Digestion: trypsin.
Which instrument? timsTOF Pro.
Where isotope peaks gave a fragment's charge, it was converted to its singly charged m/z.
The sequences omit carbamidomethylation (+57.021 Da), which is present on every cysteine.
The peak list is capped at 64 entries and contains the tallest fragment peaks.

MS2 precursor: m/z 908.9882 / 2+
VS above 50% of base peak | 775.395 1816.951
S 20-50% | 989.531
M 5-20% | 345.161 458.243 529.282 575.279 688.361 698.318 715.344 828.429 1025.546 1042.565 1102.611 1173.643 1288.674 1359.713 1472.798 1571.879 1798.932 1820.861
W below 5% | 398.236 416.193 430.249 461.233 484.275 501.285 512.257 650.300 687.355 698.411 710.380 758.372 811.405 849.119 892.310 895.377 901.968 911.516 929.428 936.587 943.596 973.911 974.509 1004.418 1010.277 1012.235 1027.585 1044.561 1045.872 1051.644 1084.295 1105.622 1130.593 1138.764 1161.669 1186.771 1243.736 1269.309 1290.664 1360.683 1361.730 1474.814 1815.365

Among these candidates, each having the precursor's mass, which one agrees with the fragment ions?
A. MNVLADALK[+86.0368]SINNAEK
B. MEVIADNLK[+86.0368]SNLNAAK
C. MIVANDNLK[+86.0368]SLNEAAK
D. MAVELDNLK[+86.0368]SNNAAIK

A, which is MNVLADALK[+86.0368]SINNAEK. Matches (b and y ions) = 17 for A, 0 for B, 3 for C and 0 for D.

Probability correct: 90%
Peak labels:
345.161,b3
430.249,a4
458.243,b4
461.233,y4
501.285,a5
512.257,b5-NH3
529.282,b5
575.279,y5
687.355,a7
688.361,y6
698.318,b7-NH3
715.344,b7
758.372,y7-NH3
775.395,y7
811.405,b8-NH3
828.429,b8
989.531,y8
1042.565,b9
1102.611,y9
1173.643,y10
1288.674,y11
1359.713,y12
1472.798,y13
1571.879,y14
1816.951,precursor